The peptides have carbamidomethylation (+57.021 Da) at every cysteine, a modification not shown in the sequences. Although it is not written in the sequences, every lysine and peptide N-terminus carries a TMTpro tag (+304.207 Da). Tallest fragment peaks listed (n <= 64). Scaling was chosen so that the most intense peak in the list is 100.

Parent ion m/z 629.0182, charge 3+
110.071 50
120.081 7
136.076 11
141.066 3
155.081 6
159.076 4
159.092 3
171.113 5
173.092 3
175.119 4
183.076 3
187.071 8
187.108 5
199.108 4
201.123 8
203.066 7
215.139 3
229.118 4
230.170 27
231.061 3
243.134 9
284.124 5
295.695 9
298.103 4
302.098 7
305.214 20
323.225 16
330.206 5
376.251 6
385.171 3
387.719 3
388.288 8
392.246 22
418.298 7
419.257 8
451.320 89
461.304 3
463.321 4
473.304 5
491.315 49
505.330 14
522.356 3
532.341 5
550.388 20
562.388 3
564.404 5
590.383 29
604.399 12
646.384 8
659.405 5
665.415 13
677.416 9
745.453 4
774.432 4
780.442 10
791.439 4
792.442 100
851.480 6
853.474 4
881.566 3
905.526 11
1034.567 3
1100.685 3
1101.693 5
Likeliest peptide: SVVSDLEADDVK (99%)
Modified residues: only the fixed ones
Chemical formula: C69[13C]14H139N15[15N]4O29
Explained intensity: 63%
Cleavages seen: 11 of 11
Organism: Homo sapiens
Neutral mass: 1884.033 Da
Residues the ladder does not order: none
Ions assigned:
451.320,y1
550.388,y2
665.415,y3
780.442,y4
851.480,y5
392.246,b1
491.315,b2
590.383,b3
677.416,b4
792.442,b5
905.526,b6
1034.567,b7
473.304,b2-H2O
659.405,b4-H2O
774.432,b5-H2O
463.321,a2
562.388,a3
159.076,internal AD-CO
187.071,internal AD
187.108,internal VS
201.123,internal DL-CO
203.066,internal SD
215.139,internal LE-CO
229.118,internal DL
231.061,internal DD
243.134,internal LE
302.098,internal ADD
305.214,whole tag

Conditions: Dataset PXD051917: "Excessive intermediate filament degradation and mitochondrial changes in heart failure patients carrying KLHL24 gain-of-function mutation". The sample comes from Homo sapiens. enzyme=trypsin. The measurements used Orbitrap Exploris 480 as the mass spectrometer and HCD for fragmentation.